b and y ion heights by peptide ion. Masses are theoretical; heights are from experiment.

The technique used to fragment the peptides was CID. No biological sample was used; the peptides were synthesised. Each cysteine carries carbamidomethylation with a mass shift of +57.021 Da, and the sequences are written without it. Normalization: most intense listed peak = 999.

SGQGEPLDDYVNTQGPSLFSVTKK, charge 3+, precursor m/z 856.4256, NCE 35
238.166	7	y4++
273.119	130	b3
275.208	11	y2
281.682	1	y5++
330.141	114	b4
355.216	20	y6++
376.255	37	y3
459.183	999	b5
475.324	14	y4
503.800	72	y9++
532.311	265	y10++
556.236	20	b6
562.356	63	y5
596.340	55	y11++
646.864	120	y12++
669.320	94	b7
703.886	838	y13++
709.424	109	y6
753.420	112	y14++
784.347	78	b8
822.508	41	y7
834.951	480	y15++
892.465	674	y16++
899.374	40	b9
909.540	21	y8
949.978	534	y17++
1006.593	402	y9
1062.438	28	b10
1063.615	276	y10
1161.506	84	b11
1191.673	52	y11
1211.082	9	b23++
1212.108	100	y22++
1240.619	9	y23++
1275.549	36	b12
1292.721	42	y12
1376.596	13	b13
1406.764	45	y13
1504.655	45	b14
1505.832	42	y14
1561.677	17	b15
1668.896	28	y15
1783.922	4	y16
1858.845	2	b18
1898.949	1	y17

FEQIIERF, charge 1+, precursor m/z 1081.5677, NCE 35
322.187	68	y2
405.177	131	b3
451.230	10	y3
518.261	115	b4
564.314	28	y4
631.345	41	b5
677.398	31	y5
760.388	37	b6
805.457	618	y6
916.489	277	b7
934.499	999	y7

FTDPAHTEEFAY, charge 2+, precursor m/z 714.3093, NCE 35
249.123	24	b2
253.118	90	y2
335.153	1	b6++
364.150	68	b3
400.187	37	y3
448.693	1	y7++
450.198	7	b8++
461.203	2	b4
484.211	2	y8++
514.720	39	b9++
529.229	12	y4
532.240	32	b5
532.738	32	y9++
588.254	148	b10++
590.251	9	y10++
623.772	999	b11++
658.272	10	y5
669.299	59	b6
759.320	21	y6
770.347	20	b7
896.378	22	y7
899.389	52	b8
967.416	3	y8
1028.432	154	b9
1064.468	145	y9
1175.500	245	b10
1179.495	58	y10
1246.537	163	b11
1280.543	2	y11

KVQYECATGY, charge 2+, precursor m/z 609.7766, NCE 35
239.103	428	y2
324.671	1	b5++
340.150	274	y3
356.229	246	b3
411.187	90	y4
490.729	73	b8++
519.293	486	b4
648.335	652	b5
700.261	214	y6
808.366	223	b6
863.324	431	y7
879.403	614	b7
980.451	999	b8
991.383	85	y8
1037.472	510	b9
1090.451	2	y9

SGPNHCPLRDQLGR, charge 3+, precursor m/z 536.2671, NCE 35
145.061	1	b2
173.116	2	y3++
175.119	22	y1
232.140	16	y2
237.145	3	y4++
242.114	12	b3
247.111	3	b5++
294.659	2	y5++
327.127	3	b6++
345.224	28	y3
356.156	24	b4
372.709	36	y6++
375.653	14	b7++
429.251	29	y7++
432.195	12	b8++
473.283	218	y4
477.778	584	y8++
493.215	142	b5
510.246	112	b9++
557.793	523	y9++
567.759	171	b10++
588.310	92	y5
626.322	999	y10++
631.788	66	b11++
653.246	102	b6
683.344	433	y11++
688.330	112	b12++
716.841	62	b13++
731.870	361	y12++
744.411	6	y6
750.299	7	b7
760.381	30	y13++
857.495	1	y7
863.383	11	b8
954.548	6	y8
1019.484	1	b9
1134.511	1	b10

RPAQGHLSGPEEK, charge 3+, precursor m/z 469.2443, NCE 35
147.113	32	y1
203.103	4	y3++
227.132	40	b4++
254.161	36	b2
255.643	6	b5++
276.155	264	y2
280.140	1	y5++
324.172	670	b6++
325.198	46	b3
380.714	341	b7++
405.198	6	y3
424.230	120	b8++
448.727	83	y8++
452.741	78	b9++
453.257	107	b4
477.238	8	y9++
501.267	61	b10++
502.251	55	y4
510.278	156	b5
541.267	13	y10++
559.272	163	y5
565.789	999	b11++
576.786	18	y11++
625.312	66	y12++
630.310	342	b12++
646.304	619	y6
647.337	469	b6
759.388	313	y7
760.421	180	b7
847.453	39	b8
896.447	2	y8
904.475	42	b9
953.469	9	y9
1081.527	1	y10
1130.570	1	b11

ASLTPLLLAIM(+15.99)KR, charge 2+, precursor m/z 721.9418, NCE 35
272.160	20	b3
303.214	30	y2
373.208	166	b4
374.231	25	y6++
430.773	32	y7++
450.249	81	y3
470.261	10	b5
487.315	23	y8++
535.841	977	y9++
563.333	178	y4
583.345	28	b6
586.365	350	y10++
634.370	364	y5
642.907	145	y11++
686.423	68	y12++
696.429	50	b7
747.455	368	y6
809.513	37	b8
860.539	201	y7
880.550	41	b9
973.623	65	y8
993.634	23	b10
1070.675	999	y9
1140.670	11	b11
1171.723	53	y10
1268.765	11	b12
1284.807	6	y11
1371.839	1	y12

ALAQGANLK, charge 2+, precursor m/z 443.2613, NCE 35
147.113	19	y1
185.128	359	b2
223.142	1	y4++
256.166	149	b3
260.197	36	y2
315.682	22	y6++
351.201	440	y7++
374.240	66	y3
384.224	137	b4
407.743	84	y8++
502.298	436	y5
512.283	35	b6
626.326	18	b7
630.357	319	y6
701.394	999	y7
739.410	38	b8
814.478	7	y8

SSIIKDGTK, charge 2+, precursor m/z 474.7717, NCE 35
147.113	265	y1
175.071	378	b2
248.160	79	y2
265.171	40	b5++
288.155	343	b3
305.182	756	y3
351.195	37	b7++
387.740	600	y7++
401.239	210	b4
401.719	210	b8++
420.209	333	y4
431.256	572	y8++
529.334	141	b5
548.304	602	y5
644.361	753	b6
661.388	999	y6
701.383	55	b7
774.472	309	y7
802.430	320	b8
861.504	9	y8

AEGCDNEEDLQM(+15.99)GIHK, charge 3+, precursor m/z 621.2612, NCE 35
201.087	36	b2
258.108	4	b3
284.172	5	y2
301.160	1	y5++
365.189	3	y6++
397.256	1	y3
418.139	6	b4
421.731	12	y7++
454.277	5	y4
479.245	5	y8++
533.166	8	b5
543.766	6	y9++
601.313	31	y5
608.287	12	y10++
647.209	1	b6
665.309	23	y11++
722.822	97	y12++
729.371	6	y6
776.252	3	b7
802.838	55	y13++
831.348	999	y14++
842.455	7	y7
858.335	13	b15++
895.870	19	y15++
905.294	2	b8
957.482	3	y8
1020.321	7	b9
1086.525	2	y9
1133.405	1	b10
1215.567	1	y10
1261.464	1	b11
1329.610	1	y11
1408.499	1	b12
1444.637	1	y12
1465.521	1	b13
1578.605	1	b14

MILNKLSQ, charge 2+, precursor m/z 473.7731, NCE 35
147.076	21	y1
234.108	55	y2
245.132	256	b2
295.169	2	y5++
347.193	17	y3
351.711	27	y6++
357.223	6	b6++
358.216	51	b3
400.739	6	b7++
408.253	25	y7++
589.330	171	y5
600.354	26	b5
702.414	999	y6
713.438	92	b6
800.470	104	b7
815.499	60	y7

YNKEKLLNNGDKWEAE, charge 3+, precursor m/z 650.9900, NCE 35
219.098	72	y2
268.129	13	b4++
278.114	85	b2
332.177	8	b5++
348.140	13	y3
389.174	61	y6++
406.208	63	b3
445.261	64	b7++
474.707	21	y8++
502.282	77	b8++
534.219	74	y4
535.251	136	b4
559.304	220	b9++
588.270	49	y10++
644.812	30	y11++
645.328	30	b11++
662.314	83	y5
663.346	69	b5
708.859	167	y12++
709.375	167	b12++
773.381	390	y13++
776.430	89	b6
777.341	187	y6
802.415	128	b13++
834.363	199	y7
837.428	912	y14++
866.936	647	b14++
889.514	103	b7
894.450	329	y15++
902.455	999	b15++
948.406	113	y8
1003.557	30	b8
1062.449	89	y9
1117.600	13	b9
1174.621	7	b10
1175.533	6	y10
1288.617	11	y11
1289.648	25	b11
1416.712	3	y12
1417.743	5	b12

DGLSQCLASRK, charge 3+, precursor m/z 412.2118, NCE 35
147.113	6	y1
152.111	2	y2++
173.056	21	b2
195.627	4	y3++
231.145	6	y4++
286.140	56	b3
303.214	4	y2
373.172	19	b4
390.246	4	y3
431.732	88	y7++
461.283	9	y4
475.248	999	y8++
501.230	3	b5
531.790	117	y9++
544.761	7	b10++
560.301	25	y10++
574.367	64	y5
661.261	1	b6
734.398	2	y6
774.345	1	b7
862.456	1	y7
932.414	1	b9

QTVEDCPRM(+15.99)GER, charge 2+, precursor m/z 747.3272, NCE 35
304.162	24	y2
329.182	29	b3
361.183	22	y3
458.225	40	b4
461.205	999	y7++
508.218	17	y4
518.719	200	y8++
567.239	24	b9++
573.251	240	b5
632.774	100	y10++
660.271	129	b11++
683.298	200	y11++
733.282	49	b6
761.372	34	y6
830.335	18	b7
921.403	407	y7
986.436	15	b8
1036.430	67	y8
1133.471	35	b9
1264.541	27	y10
1319.536	62	b11